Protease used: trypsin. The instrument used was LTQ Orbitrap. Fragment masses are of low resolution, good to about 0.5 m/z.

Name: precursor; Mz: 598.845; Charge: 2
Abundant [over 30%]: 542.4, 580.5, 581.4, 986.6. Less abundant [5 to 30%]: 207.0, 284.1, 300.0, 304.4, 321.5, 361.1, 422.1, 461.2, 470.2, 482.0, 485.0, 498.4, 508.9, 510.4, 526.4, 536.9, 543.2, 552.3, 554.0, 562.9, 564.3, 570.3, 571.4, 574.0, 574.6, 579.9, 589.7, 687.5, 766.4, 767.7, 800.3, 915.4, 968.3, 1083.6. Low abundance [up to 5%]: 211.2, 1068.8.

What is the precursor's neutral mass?
From (m/z − 1.00728) × 2 we get 1195.675 Da.

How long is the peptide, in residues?
It has 11 residues.

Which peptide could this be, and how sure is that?
IPADLIINAEK - 0.99

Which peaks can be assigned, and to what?
461.2: y4
687.5: y6
915.4: y8
986.6: y9
1083.6: y10
542.4: y10(2+)
211.2: b2
510.4: b5
589.7: p-H2O(2+)

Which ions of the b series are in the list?
b2 and b5.

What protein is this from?
Chloroplast inner envelope protein, putative, expressed (LOC_Os10g35010, Q7XD45), residues 886 to 896 (not unique: other genes encoding it, 2).

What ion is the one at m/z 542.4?
Peak m/z 542.4 -> y10(2+): the last 10 residues (PADLIINAEK), charge 2+.

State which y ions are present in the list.
y4, y6, y8, y9 and y10.